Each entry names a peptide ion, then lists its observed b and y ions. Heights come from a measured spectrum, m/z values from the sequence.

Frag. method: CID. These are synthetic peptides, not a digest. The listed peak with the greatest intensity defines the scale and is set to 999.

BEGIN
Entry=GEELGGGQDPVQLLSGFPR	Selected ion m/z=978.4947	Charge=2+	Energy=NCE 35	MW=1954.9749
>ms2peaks
316.114 20 = b3
419.240 80 = y3
429.198 30 = b4
476.262 260 = y4
486.219 40 = b5
543.241 30 = b6
563.294 719 = y5
600.262 40 = b7
676.378 470 = y6
728.321 120 = b8
735.889 60 = y14²⁺
764.399 270 = y15²⁺
789.462 360 = y7
820.941 330 = y16²⁺
843.348 460 = b9
885.463 150 = y17²⁺
917.520 390 = y8
1016.589 30 = y9
1039.469 250 = b11
1113.641 999 = y10
1167.528 170 = b12
1228.668 470 = y11
1280.612 230 = b13
1356.727 100 = y12
1393.696 380 = b14
1413.749 150 = y13
1470.770 160 = y14
1480.728 140 = b15
1527.791 220 = y15
1537.749 60 = b16
1684.818 270 = b17
1781.870 10 = b18
END

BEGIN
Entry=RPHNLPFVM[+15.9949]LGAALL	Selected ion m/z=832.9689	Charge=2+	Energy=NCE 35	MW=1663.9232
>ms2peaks
254.161 80 = b2
505.263 10 = b4
554.790 40 = b9²⁺
557.366 10 = y6
611.332 40 = b10²⁺
618.347 110 = b5
639.842 120 = b11²⁺
675.361 380 = b12²⁺
704.401 60 = y7
710.880 999 = b13²⁺
715.400 10 = b6
767.422 699 = b14²⁺
803.470 30 = y8
862.468 20 = b7
961.537 60 = b8
1047.591 70 = y10
1108.572 40 = b9
1160.675 10 = y11
1221.656 40 = b10
1274.718 10 = y12
1349.715 10 = b12
1411.777 220 = y13
END

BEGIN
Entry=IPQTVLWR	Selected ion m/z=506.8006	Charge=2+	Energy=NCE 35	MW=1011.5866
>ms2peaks
211.144 20 = b2
339.203 10 = b3
361.198 40 = y2
401.732 30 = y6²⁺
440.250 10 = b4
450.259 999 = y7²⁺
474.282 70 = y3
539.319 20 = b5
573.351 40 = y4
652.403 10 = b6
674.398 110 = y5
802.457 130 = y6
899.510 30 = y7
END

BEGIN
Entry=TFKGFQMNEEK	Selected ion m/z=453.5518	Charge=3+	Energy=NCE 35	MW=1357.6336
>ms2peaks
147.113 10 = y1
249.123 130 = b2
260.124 20 = y4²⁺
276.155 150 = y2
291.158 20 = b5²⁺
325.644 70 = y5²⁺
355.187 190 = b6²⁺
377.218 20 = b3
389.674 60 = y6²⁺
405.198 50 = y3
420.707 50 = b7²⁺
434.240 100 = b4
477.729 30 = b8²⁺
491.719 10 = y8²⁺
519.241 390 = y4
542.250 140 = b9²⁺
555.766 999 = y9²⁺
581.308 80 = b5
606.771 60 = b10²⁺
629.300 440 = y10²⁺
650.281 569 = y5
709.367 160 = b6
778.340 20 = y6
840.407 20 = b7
982.430 10 = y8
END

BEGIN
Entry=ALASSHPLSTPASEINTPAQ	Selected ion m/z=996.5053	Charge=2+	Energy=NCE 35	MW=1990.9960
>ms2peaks
315.166 370 = y3
416.214 150 = y4
530.257 100 = y5
531.783 20 = b11²⁺
567.289 70 = b6
643.341 80 = y6
675.338 30 = b14²⁺
731.880 30 = b15²⁺
772.384 60 = y7
777.425 110 = b8
788.902 10 = b16²⁺
825.410 40 = y16²⁺
839.426 410 = b17²⁺
859.416 80 = y8
864.457 90 = b9
868.926 170 = y17²⁺
887.952 80 = b18²⁺
904.445 160 = y18²⁺
923.471 599 = b19²⁺
930.453 50 = y9
960.987 40 = y19²⁺
965.505 460 = b10
1027.505 370 = y10
1062.558 10 = b11
1128.553 90 = y11
1133.595 140 = b12
1215.585 40 = y12
1220.627 70 = b13
1349.670 200 = b14
1425.722 60 = y14
1462.754 430 = b15
1576.797 230 = b16
1677.844 999 = b17
1845.934 10 = b19
END

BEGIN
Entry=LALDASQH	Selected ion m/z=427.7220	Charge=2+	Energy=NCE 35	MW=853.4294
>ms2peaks
156.077 20 = y1
185.128 400 = b2
298.213 110 = b3
335.661 280 = y6²⁺
371.167 170 = y3
413.239 130 = b4
442.204 160 = y4
484.277 50 = b5
557.231 420 = y5
670.315 999 = y6
741.353 100 = y7
END